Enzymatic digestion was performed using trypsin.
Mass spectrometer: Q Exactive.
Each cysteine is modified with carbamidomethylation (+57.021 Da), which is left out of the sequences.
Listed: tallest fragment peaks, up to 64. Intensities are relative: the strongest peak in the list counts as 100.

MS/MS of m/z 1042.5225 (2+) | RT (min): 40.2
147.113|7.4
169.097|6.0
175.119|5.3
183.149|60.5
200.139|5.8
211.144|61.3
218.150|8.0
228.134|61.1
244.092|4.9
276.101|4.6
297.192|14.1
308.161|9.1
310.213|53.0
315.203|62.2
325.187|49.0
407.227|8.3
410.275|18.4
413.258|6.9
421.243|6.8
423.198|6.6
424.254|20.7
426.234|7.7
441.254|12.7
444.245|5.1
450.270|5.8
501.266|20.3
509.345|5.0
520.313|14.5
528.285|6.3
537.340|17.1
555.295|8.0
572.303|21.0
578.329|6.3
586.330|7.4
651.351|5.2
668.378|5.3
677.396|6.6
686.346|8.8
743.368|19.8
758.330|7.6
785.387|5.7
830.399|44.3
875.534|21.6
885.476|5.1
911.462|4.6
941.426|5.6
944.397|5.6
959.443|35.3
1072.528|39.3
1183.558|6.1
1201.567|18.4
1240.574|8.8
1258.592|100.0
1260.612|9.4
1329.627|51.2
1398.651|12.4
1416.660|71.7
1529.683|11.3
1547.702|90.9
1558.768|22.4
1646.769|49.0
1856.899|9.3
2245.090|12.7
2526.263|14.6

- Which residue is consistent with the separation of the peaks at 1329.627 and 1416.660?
  The peaks are 87.033 apart, matching serine (S) with residue mass 87.032.

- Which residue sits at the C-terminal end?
  Residue: lysine (K).

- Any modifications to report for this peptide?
  No, none to report.

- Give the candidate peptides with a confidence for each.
  INPIVMSAGELESGNAGEPAK
P(correct): 99%

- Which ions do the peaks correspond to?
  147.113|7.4 y1+
169.097|6.0 int. PA
175.119|5.3 unknown
183.149|60.5 int. PI-CO
200.139|5.8 a2+
211.144|61.3 int. PI
218.150|8.0 y2+
228.134|61.1 b2+
244.092|4.9 unknown
276.101|4.6 unknown
297.192|14.1 a3+
308.161|9.1 b3-NH3+
310.213|53.0 int. PIV
315.203|62.2 y3+
325.187|49.0 b3+
407.227|8.3 unknown
410.275|18.4 unknown
413.258|6.9 unknown
421.243|6.8 b4-NH3+
423.198|6.6 unknown
424.254|20.7 int. NPIV
426.234|7.7 y4-H2O+
441.254|12.7 int. PIVM
444.245|5.1 y4+
450.270|5.8 unknown
501.266|20.3 y5+
509.345|5.0 a5+
520.313|14.5 b5-NH3+
528.285|6.3 int. PIVMS
537.340|17.1 b5+
555.295|8.0 unknown
572.303|21.0 y6+
578.329|6.3 unknown
586.330|7.4 unknown
651.351|5.2 b6-NH3+
668.378|5.3 b6+
677.396|6.6 unknown
686.346|8.8 y7+
743.368|19.8 y8+
758.330|7.6 unknown
785.387|5.7 unknown
830.399|44.3 y9+
875.534|21.6 unknown
885.476|5.1 unknown
911.462|4.6 unknown
941.426|5.6 y10-H2O+
944.397|5.6 unknown
959.443|35.3 y10+
1072.528|39.3 y11+
1183.558|6.1 y12-H2O+
1201.567|18.4 y12+
1240.574|8.8 y13-H2O+
1258.592|100.0 y13+
1260.612|9.4 unknown
1329.627|51.2 y14+
1398.651|12.4 y15-H2O+
1416.660|71.7 y15+
1529.683|11.3 y16-H2O+
1547.702|90.9 y16+
1558.768|22.4 unknown
1646.769|49.0 y17+
1856.899|9.3 y19+
2245.090|12.7 unknown
2526.263|14.6 unknown